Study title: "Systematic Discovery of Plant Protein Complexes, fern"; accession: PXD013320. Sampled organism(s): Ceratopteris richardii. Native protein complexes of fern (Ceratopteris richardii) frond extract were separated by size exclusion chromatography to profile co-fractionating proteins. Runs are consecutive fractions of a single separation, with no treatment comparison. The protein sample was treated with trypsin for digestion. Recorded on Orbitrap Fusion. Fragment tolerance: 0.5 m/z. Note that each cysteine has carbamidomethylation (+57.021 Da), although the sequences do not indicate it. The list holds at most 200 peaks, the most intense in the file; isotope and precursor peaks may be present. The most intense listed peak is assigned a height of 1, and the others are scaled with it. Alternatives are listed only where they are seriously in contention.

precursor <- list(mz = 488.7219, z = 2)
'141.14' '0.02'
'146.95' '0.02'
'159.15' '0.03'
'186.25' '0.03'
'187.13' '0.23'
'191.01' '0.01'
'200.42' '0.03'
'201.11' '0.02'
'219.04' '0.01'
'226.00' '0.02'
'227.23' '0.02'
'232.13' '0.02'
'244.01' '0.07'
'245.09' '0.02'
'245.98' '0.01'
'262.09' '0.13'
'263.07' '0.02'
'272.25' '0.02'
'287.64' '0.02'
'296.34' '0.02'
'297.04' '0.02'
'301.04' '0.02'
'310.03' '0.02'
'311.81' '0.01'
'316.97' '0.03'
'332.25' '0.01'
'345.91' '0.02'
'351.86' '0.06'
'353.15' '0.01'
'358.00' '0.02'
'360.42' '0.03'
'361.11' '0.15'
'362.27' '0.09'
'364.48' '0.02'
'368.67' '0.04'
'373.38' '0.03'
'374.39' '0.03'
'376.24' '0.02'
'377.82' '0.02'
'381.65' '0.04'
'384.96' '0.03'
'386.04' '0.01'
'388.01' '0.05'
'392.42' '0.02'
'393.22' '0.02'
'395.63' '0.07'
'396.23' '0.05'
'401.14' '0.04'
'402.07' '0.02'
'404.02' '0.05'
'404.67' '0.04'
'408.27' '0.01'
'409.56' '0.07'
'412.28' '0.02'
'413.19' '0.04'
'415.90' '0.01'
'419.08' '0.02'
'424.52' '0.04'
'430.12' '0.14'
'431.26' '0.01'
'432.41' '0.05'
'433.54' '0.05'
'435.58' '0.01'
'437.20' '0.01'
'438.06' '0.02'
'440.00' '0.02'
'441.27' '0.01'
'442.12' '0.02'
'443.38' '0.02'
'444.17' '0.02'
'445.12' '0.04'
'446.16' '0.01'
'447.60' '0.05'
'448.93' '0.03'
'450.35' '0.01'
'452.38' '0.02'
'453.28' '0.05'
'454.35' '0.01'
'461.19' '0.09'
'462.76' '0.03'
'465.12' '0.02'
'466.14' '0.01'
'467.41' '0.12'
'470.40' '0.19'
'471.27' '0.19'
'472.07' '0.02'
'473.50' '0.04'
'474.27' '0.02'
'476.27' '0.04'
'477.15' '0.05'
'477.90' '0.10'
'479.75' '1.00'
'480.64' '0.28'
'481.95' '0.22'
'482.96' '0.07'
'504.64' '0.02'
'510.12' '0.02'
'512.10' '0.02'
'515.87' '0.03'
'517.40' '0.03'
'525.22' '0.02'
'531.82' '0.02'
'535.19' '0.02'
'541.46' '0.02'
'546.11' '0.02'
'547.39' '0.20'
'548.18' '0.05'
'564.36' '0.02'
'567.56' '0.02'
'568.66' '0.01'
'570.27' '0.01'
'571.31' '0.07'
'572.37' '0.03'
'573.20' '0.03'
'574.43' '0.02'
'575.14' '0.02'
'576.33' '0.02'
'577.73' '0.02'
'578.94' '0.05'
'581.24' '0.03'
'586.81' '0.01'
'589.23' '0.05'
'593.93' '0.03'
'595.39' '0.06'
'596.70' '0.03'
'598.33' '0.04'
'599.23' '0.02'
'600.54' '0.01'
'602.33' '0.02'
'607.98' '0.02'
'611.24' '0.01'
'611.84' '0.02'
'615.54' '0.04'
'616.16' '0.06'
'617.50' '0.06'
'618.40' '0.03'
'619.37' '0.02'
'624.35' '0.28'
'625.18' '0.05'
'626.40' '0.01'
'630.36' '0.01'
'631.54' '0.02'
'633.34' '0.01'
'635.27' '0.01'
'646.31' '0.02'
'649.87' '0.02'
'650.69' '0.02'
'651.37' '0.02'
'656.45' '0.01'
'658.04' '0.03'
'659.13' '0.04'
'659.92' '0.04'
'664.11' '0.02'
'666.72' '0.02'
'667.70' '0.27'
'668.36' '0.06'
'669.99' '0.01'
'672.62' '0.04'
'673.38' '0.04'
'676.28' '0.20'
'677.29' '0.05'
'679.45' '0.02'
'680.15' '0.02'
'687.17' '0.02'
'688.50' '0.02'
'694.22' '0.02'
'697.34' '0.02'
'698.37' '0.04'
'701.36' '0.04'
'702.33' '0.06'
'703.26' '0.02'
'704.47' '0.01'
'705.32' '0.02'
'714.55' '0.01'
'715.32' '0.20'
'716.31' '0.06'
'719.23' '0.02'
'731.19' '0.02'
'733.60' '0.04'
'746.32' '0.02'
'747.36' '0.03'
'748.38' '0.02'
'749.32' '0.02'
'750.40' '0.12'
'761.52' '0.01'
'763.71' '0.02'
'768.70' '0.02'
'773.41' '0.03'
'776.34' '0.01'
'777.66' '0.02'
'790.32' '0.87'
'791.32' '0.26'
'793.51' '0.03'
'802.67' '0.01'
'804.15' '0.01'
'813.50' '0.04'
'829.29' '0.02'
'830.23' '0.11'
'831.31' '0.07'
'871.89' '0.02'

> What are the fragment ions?
187.13 b2
262.09 y2
301.04 b3
361.11 y3
430.12 b4
431.26 b4 isotope
479.75 parent-H2O^2
547.39 y4
616.16 b5
676.28 y5
677.29 y5 isotope
715.32 b6
716.31 b6 isotope
790.32 y6
791.32 y6 isotope
830.23 b7
831.31 b7 isotope

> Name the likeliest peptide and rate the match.
GENEWVDK (high)

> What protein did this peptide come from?
Elongation factor Tu (KP509_29G042900, A0A8T2R8Q2), residues 260 to 267; the same sequence is also encoded elsewhere (other genes: 1).

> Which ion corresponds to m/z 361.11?
The ion y3 accounts for m/z 361.11: the last 3 residues (VDK), charge 1+.

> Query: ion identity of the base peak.
m/z 479.75 corresponds to parent-H2O^2, i.e. the whole peptide after loss of water.

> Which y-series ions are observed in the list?
y2, y3, y4, y5 and y6.